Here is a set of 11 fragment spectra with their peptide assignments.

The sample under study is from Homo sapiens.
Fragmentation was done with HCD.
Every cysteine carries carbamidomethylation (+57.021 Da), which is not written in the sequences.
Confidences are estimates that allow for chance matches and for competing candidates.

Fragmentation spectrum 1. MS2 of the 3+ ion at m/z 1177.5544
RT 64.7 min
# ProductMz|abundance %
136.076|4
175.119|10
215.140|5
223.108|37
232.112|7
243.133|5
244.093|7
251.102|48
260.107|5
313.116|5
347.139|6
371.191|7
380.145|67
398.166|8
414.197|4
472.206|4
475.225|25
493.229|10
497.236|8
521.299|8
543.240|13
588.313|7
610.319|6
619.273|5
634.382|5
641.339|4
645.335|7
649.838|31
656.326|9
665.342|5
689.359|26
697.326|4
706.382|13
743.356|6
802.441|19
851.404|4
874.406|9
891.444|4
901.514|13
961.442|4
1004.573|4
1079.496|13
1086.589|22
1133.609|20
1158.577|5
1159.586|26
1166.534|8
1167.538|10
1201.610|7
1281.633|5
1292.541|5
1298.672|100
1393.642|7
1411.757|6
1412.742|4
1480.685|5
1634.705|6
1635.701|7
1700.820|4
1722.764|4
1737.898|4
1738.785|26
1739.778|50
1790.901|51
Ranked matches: {"(carb)-FEQEMATAASSSSLEKSYELPDGQVITIGNER": 0.90}
Explained intensity: 66% | Bond coverage: 11 of 31 | Precursor neutral mass: 3529.641 Da
Peak labels: imm Y (136.08), y1 (175.12), internal IT (215.14), internal SY-CO (223.11), internal LE (243.13), internal NE (244.09), internal SY (251.10), internal SYE (380.15), internal PDGQ (398.17), internal IGNE (414.20), y4 (475.23), internal SYEL (493.23), internal PDGQV (497.24), y5 (588.31), internal PDGQVI (610.32), y12^2 (649.84), y6 (689.36), y13^2 (706.38), y7 (802.44), y8 (901.51), y10 (1086.59), y21-NH3^2 (1159.59), y11 (1201.61), y12-NH3 (1281.63), y12 (1298.67), y13 (1411.76), b16-H2O (1722.76), y16 (1790.90)

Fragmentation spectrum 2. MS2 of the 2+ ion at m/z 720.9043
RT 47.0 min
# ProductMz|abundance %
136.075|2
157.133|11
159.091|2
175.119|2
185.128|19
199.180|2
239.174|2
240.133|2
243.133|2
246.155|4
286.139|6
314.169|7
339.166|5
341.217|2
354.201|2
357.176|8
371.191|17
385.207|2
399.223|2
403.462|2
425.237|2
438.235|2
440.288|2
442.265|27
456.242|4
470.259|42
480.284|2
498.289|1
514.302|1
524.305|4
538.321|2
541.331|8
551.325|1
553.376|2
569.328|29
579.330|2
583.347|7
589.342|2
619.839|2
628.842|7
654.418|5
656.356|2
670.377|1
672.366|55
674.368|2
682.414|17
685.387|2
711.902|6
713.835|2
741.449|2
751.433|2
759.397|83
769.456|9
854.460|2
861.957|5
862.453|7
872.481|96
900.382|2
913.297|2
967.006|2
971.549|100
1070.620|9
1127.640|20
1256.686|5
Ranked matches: {"ALEGVVLSPSLEAR": 0.99}
Explained intensity: 86% | Bond coverage: 10 of 13 | Precursor neutral mass: 1439.794 Da
Peak labels: a2 (157.13), y1 (175.12), b2 (185.13), internal LE (243.13), y2 (246.16), internal EGV (286.14), b3 (314.17), b4 (371.19), internal EGVV (385.21), internal LEGV (399.22), a5 (442.27), b5 (470.26), a6 (541.33), b6 (569.33), y12-H2O^2 (619.84), y12^2 (628.84), a7 (654.42), y6 (672.37), b7 (682.41), y13^2 (685.39), prec-H2O^2 (711.90), b8-H2O (751.43), y7 (759.40), y8 (872.48), y9 (971.55), y10 (1070.62), y11 (1127.64), y12 (1256.69)

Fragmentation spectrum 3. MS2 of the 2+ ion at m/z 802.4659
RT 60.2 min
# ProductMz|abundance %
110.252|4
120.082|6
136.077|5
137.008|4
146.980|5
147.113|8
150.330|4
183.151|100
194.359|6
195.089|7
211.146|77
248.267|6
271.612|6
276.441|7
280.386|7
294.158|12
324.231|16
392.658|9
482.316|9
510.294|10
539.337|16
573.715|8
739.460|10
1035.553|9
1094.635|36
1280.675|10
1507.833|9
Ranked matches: {"PIIADGGIQTVGHVVK": 0.90}
Explained intensity: 76% | Bond coverage: 7 of 15 | Precursor neutral mass: 1602.917 Da
Peak labels: y1 (147.11), a2 (183.15), internal GH (195.09), b2 (211.15), internal VGH (294.16), b3 (324.23), y4 (482.32), b5 (510.29), y5 (539.34), y7 (739.46), y11 (1094.64), y13 (1280.68)

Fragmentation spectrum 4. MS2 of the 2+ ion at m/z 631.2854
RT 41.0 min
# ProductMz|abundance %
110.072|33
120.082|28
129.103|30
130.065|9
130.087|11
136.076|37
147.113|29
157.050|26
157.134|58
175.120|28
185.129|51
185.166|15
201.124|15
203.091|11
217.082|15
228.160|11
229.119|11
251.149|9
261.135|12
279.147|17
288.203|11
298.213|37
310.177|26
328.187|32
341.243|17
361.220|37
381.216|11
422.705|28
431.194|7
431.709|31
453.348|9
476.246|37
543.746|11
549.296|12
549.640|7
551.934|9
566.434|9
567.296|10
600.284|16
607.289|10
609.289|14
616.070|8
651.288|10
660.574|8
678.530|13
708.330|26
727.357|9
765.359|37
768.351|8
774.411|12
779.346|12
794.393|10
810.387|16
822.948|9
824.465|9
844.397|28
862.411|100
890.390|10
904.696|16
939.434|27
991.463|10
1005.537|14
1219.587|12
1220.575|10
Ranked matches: {"(ac)-DLEPGTMDSVR": 0.90}
Explained intensity: 30% | Bond coverage: 8 of 10 | Precursor neutral mass: 1260.556 Da
Peak labels: y1 (175.12), y3 (361.22), y8-H2O^2 (422.71), y8^2 (431.71), y4 (476.25), y5 (607.29), y6 (708.33), y7 (765.36), y8-H2O (844.40), y8 (862.41), y9 (991.46)

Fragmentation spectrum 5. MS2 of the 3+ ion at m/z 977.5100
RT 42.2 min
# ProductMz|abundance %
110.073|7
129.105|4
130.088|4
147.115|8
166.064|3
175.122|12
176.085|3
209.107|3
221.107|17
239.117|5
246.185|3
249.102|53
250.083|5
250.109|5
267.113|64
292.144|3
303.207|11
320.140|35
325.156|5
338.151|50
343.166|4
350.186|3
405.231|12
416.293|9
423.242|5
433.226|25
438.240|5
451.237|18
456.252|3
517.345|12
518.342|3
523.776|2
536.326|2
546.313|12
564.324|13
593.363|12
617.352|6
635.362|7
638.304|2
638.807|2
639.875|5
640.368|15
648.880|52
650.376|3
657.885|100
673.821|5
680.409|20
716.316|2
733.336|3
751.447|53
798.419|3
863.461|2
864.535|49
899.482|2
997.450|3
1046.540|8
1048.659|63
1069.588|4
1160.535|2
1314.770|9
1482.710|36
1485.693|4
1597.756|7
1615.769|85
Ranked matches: {"(ac)-VGEFEAGISKNGQTREHALLAYTLGVK": 0.90}
Explained intensity: 65% | Bond coverage: 11 of 26 | Precursor neutral mass: 2929.508 Da
Peak labels: imm H (110.07), y1-H2O (129.11), y1-NH3 (130.09), y1 (147.12), internal HA (209.11), internal EH-CO (239.12), y2 (246.19), internal EH-H2O (249.10), internal EH (267.11), y3 (303.21), internal EHA-H2O (320.14), internal EHA (338.15), y4 (416.29), internal EHAL (451.24), y5 (517.35), y11^2 (593.36), y12-H2O^2 (648.88), y12^2 (657.89), y6 (680.41), y7 (751.45), y8 (864.54), y10 (1048.66), y12 (1314.77)

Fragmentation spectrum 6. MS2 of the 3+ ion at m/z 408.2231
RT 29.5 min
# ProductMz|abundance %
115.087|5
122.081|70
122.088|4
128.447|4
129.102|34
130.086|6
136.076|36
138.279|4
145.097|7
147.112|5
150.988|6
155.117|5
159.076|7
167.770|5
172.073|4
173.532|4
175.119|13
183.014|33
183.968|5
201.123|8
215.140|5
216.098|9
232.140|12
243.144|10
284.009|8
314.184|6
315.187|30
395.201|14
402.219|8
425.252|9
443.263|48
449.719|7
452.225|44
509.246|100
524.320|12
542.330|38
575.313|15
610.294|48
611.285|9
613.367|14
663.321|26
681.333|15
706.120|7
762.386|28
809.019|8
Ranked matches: {"KNTVVATGGYGR": 0.99}
Explained intensity: 63% | Bond coverage: 9 of 11 | Precursor neutral mass: 1221.647 Da
Peak labels: imm Y (136.08), internal TG (159.08), y1 (175.12), internal TV (201.12), internal NT (216.10), y2 (232.14), b2 (243.14), y3 (395.20), prec-H2O^3 (402.22), b4-H2O (425.25), b4 (443.26), y4 (452.23), y5 (509.25), b5-H2O (524.32), b5 (542.33), y6 (610.29), b6 (613.37), y7-H2O (663.32), y7 (681.33), y8-H2O (762.39)

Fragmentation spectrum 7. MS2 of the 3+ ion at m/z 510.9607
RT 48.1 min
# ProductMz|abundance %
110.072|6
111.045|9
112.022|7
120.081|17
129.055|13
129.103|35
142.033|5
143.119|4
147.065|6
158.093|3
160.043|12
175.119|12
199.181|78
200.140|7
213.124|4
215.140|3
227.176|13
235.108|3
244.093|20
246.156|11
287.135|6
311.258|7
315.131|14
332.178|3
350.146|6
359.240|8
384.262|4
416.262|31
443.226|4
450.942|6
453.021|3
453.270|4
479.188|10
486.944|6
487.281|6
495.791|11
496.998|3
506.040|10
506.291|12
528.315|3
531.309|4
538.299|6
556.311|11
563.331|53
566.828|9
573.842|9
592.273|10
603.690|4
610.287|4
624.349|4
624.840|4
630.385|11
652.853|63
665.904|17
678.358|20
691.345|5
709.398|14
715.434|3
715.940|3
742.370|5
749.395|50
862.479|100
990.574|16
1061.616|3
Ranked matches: {"RDGVLKLADFGLAR": 0.90}
Explained intensity: 39% | Bond coverage: 9 of 13 | Precursor neutral mass: 1529.860 Da
Peak labels: imm F (120.08), y1-NH3 (158.09), y1 (175.12), y2 (246.16), y3 (359.24), y4 (416.26), y9-NH3^2 (487.28), y9^2 (495.79), y5 (563.33), y6 (678.36), y7 (749.40), y8 (862.48), y9 (990.57)

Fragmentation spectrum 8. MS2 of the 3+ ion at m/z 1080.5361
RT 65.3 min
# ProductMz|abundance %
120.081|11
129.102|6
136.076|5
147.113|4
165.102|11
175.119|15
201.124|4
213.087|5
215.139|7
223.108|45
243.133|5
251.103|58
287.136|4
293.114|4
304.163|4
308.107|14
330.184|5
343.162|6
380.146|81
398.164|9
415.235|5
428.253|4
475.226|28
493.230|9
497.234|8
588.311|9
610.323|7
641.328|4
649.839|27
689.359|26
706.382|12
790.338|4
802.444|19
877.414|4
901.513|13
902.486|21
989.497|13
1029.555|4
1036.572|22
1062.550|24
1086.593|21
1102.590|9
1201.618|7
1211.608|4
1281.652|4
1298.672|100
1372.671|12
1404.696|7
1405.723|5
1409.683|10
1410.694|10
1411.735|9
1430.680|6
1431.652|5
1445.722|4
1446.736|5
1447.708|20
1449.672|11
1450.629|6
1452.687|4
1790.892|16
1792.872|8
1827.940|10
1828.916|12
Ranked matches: {"QEMATVASSSSLEKSYELPDGQVITIGNER": 0.90}
Explained intensity: 49% | Bond coverage: 13 of 29 | Precursor neutral mass: 3238.586 Da
Peak labels: imm Y (136.08), y1 (175.12), y2-NH3 (287.14), y2 (304.16), internal SYE (380.15), internal PDGQ (398.16), y4 (475.23), internal SYEL (493.23), internal PDGQV (497.23), y5 (588.31), internal PDGQVI (610.32), y12-NH3^2 (641.33), y12^2 (649.84), y6 (689.36), y13^2 (706.38), y7 (802.44), y8 (901.51), y10 (1086.59), y11 (1201.62), y22^2 (1211.61), y12-NH3 (1281.65), y12 (1298.67), y16 (1790.89)

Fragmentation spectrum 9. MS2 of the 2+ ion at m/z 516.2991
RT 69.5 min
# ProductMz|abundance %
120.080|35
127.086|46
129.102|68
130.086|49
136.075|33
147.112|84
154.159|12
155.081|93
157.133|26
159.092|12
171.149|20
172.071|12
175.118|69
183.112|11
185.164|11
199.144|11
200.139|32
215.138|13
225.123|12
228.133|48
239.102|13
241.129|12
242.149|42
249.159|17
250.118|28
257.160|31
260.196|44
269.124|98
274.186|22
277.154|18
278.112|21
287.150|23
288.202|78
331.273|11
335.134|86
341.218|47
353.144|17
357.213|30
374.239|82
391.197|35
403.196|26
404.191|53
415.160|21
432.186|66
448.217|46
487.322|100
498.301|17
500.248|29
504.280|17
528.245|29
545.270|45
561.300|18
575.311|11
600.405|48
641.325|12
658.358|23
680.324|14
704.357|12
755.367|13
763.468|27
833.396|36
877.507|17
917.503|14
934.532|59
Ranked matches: {"PGNYIINIK": 0.99}
Explained intensity: 71% | Bond coverage: 8 of 8 | Precursor neutral mass: 1030.584 Da
Peak labels: a2 (127.09), y1-H2O (129.10), y1-NH3 (130.09), imm Y (136.08), y1 (147.11), b2 (155.08), internal GN (172.07), internal IN-CO (200.14), internal IN (228.13), a3 (241.13), internal YI-CO (249.16), internal NY-CO (250.12), y2 (260.20), b3 (269.12), internal YI (277.15), internal NY (278.11), internal GNY (335.13), internal IIN (341.22), y3-NH3 (357.21), y3 (374.24), internal NYI (391.20), a4 (404.19), b4-NH3 (415.16), b4 (432.19), internal GNYI (448.22), y4 (487.32), internal NYII (504.28), b5-NH3 (528.25), b5 (545.27), y5 (600.41), b6-NH3 (641.33), b6 (658.36), b7-NH3 (755.37), y6 (763.47), y7 (877.51), y8-NH3 (917.50), y8 (934.53)

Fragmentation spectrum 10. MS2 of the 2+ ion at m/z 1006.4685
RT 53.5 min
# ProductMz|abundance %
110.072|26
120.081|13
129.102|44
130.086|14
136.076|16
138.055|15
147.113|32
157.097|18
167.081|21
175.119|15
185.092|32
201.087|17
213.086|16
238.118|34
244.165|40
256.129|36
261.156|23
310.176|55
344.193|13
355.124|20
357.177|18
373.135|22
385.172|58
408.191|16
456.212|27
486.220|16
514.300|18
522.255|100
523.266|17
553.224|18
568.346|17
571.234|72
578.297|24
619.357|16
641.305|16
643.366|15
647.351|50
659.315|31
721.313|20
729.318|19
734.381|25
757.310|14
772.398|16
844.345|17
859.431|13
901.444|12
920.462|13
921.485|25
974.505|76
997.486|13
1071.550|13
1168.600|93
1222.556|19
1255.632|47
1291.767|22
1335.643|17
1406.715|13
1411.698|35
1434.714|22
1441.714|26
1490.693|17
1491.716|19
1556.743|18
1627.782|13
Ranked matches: {"PSAEADWSPGLELHPDYK": 0.99}
Explained intensity: 63% | Bond coverage: 14 of 17 | Precursor neutral mass: 2010.922 Da
Peak labels: imm H (110.07), y1-H2O (129.10), y1-NH3 (130.09), imm Y (136.08), y1 (147.11), a2 (157.10), b2-H2O (167.08), b2 (185.09), internal AE (201.09), internal PD (213.09), b3-H2O (238.12), b3 (256.13), y2 (310.18), a4 (357.18), b4 (385.17), b5 (456.21), y4 (522.26), b6-H2O (553.22), b6 (571.23), y5-H2O (641.31), internal PGLELH (647.35), y5 (659.32), a7 (729.32), b7 (757.31), y6 (772.40), b8 (844.35), y7 (901.44), y9 (1071.55), y10 (1168.60), y11 (1255.63), y12 (1441.71), b14 (1490.69), y13 (1556.74), y14 (1627.78)

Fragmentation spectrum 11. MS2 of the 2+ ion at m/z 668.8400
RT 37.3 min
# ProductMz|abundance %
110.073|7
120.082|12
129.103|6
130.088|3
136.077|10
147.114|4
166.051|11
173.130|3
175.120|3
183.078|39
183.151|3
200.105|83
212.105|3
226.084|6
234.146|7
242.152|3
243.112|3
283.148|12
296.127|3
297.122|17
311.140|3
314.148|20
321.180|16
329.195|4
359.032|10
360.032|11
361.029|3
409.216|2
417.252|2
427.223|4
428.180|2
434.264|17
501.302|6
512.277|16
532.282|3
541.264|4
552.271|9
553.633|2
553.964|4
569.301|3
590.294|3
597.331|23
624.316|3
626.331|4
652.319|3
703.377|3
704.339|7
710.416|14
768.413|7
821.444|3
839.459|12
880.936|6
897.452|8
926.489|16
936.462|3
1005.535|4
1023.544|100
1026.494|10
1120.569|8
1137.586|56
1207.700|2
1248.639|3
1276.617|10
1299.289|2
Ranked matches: {"AQNPSELYLSSK": 0.90}
Explained intensity: 72% | Bond coverage: 10 of 11 | Precursor neutral mass: 1335.665 Da
Peak labels: y1-H2O (129.10), y1-NH3 (130.09), imm Y (136.08), y1 (147.11), b2-NH3 (183.08), b2 (200.11), internal NP (212.11), y2 (234.15), internal QN (243.11), b3-NH3 (297.12), b3 (314.15), y3 (321.18), internal PSEL (427.22), internal NPSE (428.18), y4 (434.26), y9^2 (512.28), y10^2 (569.30), y5 (597.33), y11-H2O^2 (624.32), internal PSELYL (703.38), y6 (710.42), y7-H2O (821.44), y7 (839.46), y8 (926.49), y9-H2O (1005.54), y9 (1023.54), y10-NH3 (1120.57), y10 (1137.59), y11-NH3 (1248.64)